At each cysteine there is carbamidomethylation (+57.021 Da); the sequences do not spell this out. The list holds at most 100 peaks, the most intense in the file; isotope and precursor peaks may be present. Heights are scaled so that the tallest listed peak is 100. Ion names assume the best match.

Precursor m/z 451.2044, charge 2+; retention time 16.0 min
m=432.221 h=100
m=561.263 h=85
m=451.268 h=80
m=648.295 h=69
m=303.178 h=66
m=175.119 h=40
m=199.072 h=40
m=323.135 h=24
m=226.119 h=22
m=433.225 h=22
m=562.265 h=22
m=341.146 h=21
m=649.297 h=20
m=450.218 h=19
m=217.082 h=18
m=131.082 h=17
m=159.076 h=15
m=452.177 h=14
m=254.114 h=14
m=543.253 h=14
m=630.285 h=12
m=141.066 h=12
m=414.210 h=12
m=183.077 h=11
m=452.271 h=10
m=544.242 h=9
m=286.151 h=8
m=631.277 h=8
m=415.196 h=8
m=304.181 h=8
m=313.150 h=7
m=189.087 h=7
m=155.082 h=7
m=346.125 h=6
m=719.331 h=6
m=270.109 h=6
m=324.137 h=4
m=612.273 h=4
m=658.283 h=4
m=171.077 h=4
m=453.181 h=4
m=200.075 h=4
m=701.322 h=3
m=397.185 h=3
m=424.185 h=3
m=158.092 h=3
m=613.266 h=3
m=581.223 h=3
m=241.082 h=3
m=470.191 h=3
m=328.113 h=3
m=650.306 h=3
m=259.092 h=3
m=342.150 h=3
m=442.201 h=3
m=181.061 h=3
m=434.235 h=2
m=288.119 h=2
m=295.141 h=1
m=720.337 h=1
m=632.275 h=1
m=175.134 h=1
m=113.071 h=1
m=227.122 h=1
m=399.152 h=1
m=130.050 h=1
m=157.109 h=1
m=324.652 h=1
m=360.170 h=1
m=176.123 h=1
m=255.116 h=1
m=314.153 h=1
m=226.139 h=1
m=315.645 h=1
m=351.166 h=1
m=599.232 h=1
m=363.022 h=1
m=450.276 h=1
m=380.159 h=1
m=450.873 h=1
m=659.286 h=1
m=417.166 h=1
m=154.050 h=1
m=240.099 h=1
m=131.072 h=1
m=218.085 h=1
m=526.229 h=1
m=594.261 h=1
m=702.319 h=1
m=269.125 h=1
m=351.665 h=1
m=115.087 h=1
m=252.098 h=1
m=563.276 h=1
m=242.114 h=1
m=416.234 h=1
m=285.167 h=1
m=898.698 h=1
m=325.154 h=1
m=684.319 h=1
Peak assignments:
175.119: y1 +R
303.178: y2 +Q
432.221: y3 +E
561.263: y4 +E
648.295: y5 +S
324.652: y5++
719.331: y6 +A
360.170: y6++
183.077: b2 +[Gln->pyro-Glu]-QA
254.114: b3 +A
341.146: b4 +S
470.191: b5 +E
599.232: b6 +E
157.109: y1-H2O
158.092: y1-NH3
285.167: y2-H2O
286.151: y2-NH3
414.210: y3-H2O
415.196: y3-NH3
543.253: y4-H2O
544.242: y4-NH3
630.285: y5-H2O
315.645: y5-H2O++
701.322: y6-H2O
351.166: y6-H2O++
323.135: b4-H2O
581.223: b6-H2O
155.082: a2
226.119: a3
313.150: a4
442.201: parent-H2O++
131.082: internal AS-CO
141.066: internal AS-H2O
159.076: internal AS
189.087: internal SE-CO
199.072: internal SE-H2O
217.082: internal SE
241.082: internal EE-H2O
259.092: internal EE
270.109: internal ASE-H2O
288.119: internal ASE
328.113: internal SEE-H2O
346.125: internal SEE
176.123: y1 M+1
200.075: internal SE-H2O M+1
218.085: internal SE M+1
227.122: a3 M+1
255.116: b3 M+1
304.181: y2 M+1
314.153: a4 M+1
324.137: b4-H2O M+1
325.154: y5++ M+1
342.150: b4 M+1
351.665: y6-H2O++ M+1
433.225: y3 M+1
562.265: y4 M+1
649.297: y5 M+1
650.306: y5 M+2
702.319: y6-H2O M+1
720.337: y6 M+1
Proposed peptide: [Gln->pyro-Glu]-QAASEEQR (99%)
Mods: cyclisation to pyroglutamate on the N-terminus | Formula: C35H56N12O16 | Error: +0.6 ppm | Protein match: Beta,beta-carotene 15,15'-dioxygenase (BCO1, Q9HAY6) | Residues: 528-535 | Organism: Homo sapiens

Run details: Species of origin: Homo sapiens. Proteolysis was carried out with trypsin. Fragmentation mode: HCD.